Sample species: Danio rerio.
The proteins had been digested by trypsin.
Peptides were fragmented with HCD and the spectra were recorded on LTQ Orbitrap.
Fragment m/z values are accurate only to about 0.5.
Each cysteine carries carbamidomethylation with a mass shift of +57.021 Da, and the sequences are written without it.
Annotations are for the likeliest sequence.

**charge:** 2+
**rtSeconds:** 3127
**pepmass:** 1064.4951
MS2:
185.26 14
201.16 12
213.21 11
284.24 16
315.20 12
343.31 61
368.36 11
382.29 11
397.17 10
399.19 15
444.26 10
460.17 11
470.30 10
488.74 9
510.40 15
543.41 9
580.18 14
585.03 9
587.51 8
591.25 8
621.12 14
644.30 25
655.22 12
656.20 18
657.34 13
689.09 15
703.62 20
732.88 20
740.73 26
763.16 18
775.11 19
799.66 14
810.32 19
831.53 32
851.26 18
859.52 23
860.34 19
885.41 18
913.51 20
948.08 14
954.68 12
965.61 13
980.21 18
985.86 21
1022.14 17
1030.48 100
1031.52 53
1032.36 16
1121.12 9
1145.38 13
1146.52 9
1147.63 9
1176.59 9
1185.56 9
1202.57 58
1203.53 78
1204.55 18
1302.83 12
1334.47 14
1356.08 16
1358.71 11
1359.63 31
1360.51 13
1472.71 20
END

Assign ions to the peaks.
343.31 → y3+
543.41 → y5+
644.30 → y6+
1030.48 → y9+
1145.38 → y10+
1202.57 → y11+
1358.71 → y13+
1472.71 → y14+
213.21 → b2+
284.24 → b3+
656.20 → b6+
1185.56 → y11-NH3+
810.32 → b8-NH3+
185.26 → a2+
1031.52 → y9+ isotope
1146.52 → y10+ isotope

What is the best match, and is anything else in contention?
VLAENENGVGDPCETAEPVK (confidence 99%)

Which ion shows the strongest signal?
mz=1030.48; ion=y9+; description=the last 9 residues (PCETAEPVK), charge 1+

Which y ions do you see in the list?
y3, y5, y6, y9, y10, y11, y13 and y14.

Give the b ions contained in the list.
b2, b3 and b6.